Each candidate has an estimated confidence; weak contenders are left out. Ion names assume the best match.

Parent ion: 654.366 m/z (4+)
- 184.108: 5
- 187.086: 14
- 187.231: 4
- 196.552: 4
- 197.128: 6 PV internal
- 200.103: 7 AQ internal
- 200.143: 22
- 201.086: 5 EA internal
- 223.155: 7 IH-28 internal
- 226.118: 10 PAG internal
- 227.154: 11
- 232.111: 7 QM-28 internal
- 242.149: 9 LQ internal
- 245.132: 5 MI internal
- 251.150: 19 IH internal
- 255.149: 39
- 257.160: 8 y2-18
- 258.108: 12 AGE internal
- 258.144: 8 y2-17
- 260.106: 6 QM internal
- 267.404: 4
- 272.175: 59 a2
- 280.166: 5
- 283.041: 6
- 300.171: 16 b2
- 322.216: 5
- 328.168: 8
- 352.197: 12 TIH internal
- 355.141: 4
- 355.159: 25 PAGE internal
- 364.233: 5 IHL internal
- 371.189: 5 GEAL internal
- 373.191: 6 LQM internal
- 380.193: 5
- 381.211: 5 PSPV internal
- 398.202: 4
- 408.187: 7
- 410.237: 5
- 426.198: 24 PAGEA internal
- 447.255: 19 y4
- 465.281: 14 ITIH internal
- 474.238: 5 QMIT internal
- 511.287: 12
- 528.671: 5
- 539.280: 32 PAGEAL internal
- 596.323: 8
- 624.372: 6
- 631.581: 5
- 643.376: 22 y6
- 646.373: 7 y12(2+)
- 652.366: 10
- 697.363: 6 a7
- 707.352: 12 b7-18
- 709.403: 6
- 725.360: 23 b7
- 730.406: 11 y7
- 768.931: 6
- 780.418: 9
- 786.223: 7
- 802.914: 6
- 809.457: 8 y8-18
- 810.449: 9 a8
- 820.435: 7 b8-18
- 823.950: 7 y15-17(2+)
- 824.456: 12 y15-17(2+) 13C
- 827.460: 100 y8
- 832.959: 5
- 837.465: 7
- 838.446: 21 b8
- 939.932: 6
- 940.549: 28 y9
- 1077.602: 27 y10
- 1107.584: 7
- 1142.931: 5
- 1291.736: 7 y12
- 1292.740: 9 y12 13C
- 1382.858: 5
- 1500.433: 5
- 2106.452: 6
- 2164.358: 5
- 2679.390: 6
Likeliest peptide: WLPAGEALLQMITIHLPSPVTAQK
Probability: 0.90
Other candidates: none close
Molecular formula: C121H196N30O32S
Matched intensity: 69%
Bond coverage: 10 of 23
Measured neutral mass: 2613.435 Da

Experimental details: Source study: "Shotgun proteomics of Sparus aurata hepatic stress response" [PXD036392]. Organism of origin: Sparus aurata. Experimental condition: material: liver; trial: net handling; time: 45 days. Digestion was done with trypsin. MS instrument: Q Exactive.